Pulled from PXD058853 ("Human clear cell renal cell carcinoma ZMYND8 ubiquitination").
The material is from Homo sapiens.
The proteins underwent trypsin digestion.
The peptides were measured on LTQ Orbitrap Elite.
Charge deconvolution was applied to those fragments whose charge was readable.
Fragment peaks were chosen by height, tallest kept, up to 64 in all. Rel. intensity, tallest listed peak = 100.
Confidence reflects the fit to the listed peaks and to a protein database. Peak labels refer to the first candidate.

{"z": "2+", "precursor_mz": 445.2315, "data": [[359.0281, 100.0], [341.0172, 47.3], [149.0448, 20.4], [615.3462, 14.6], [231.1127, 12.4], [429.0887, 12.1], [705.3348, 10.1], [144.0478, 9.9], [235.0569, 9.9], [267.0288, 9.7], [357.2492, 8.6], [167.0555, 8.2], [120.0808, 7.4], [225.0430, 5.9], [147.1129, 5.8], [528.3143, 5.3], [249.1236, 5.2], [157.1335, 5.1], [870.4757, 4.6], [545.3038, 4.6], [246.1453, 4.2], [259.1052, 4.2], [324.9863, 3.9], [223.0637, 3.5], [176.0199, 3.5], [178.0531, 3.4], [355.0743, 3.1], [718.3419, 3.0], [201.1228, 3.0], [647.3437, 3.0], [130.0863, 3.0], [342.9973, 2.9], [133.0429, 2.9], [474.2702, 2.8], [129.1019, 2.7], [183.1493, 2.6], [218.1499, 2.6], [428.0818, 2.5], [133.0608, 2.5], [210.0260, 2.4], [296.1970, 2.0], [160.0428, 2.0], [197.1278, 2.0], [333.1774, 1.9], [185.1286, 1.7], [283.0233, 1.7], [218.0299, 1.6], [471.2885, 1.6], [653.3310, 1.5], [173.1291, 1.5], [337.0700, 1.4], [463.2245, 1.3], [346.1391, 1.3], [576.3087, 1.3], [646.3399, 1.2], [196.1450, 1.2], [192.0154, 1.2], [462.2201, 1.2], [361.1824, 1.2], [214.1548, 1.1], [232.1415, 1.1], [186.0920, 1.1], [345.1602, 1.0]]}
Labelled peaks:
y2	232.14
y3	361.18
y4	474.27
y5	545.30
y6	705.33
b2	185.13
b3	345.16
a2	157.13
C(cam) immonium	133.04
First choice: ALC(+57.02)ALEGR
Assignment confidence: 0.70